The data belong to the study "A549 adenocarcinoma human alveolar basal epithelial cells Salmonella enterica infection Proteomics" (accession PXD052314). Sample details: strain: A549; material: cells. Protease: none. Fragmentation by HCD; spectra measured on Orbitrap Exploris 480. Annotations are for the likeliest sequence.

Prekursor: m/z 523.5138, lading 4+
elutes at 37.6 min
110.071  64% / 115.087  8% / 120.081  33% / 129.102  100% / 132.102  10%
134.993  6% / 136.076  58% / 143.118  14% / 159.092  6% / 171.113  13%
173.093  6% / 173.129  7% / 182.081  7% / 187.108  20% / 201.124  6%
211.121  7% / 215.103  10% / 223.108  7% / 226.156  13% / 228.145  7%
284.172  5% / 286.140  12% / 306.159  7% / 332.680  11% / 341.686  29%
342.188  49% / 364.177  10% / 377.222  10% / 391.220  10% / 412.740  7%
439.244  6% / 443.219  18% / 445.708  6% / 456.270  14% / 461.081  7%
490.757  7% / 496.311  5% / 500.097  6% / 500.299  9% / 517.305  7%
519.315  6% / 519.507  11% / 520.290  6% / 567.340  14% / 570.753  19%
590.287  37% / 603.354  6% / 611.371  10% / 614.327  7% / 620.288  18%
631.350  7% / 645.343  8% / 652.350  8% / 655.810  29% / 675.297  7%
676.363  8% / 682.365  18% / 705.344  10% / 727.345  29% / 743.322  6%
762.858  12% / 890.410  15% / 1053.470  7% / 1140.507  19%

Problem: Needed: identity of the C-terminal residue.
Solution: Methionine (M).

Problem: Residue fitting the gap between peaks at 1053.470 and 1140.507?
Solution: The spacing of 87.037 matches serine (S), whose residue mass is 87.032.

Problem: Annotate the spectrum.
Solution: y2 at 306.16, y3 at 443.22, y4 at 590.29, y5 at 727.35, y5++ at 364.18, y6 at 890.41, y6++ at 445.71, y7 at 1053.47, y8 at 1140.51, y8++ at 570.75, y9++ at 620.29, y10++ at 655.81, y11++ at 705.34, y12++ at 762.86, b2 at 228.15, b3 at 342.19, b4 at 439.24, b5 at 567.34, b5++ at 284.17, b6 at 682.37, b6++ at 341.69, b7++ at 391.22, b2-NH3 at 211.12, b6-H2O++ at 332.68, int. VA-CO at 143.12, int. VA at 171.11, int. VS at 187.11, int. DV at 215.10, int. PK at 226.16, int. DVA at 286.14, imm(H) at 110.07, imm(F) at 120.08, imm(Y) at 136.08

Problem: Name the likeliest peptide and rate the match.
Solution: ARNPKDVAVSYYHFHRM, probability 99%

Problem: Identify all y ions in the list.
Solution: y2, y3, y4, y5, y6, y7, y8, y9, y10, y11 and y12.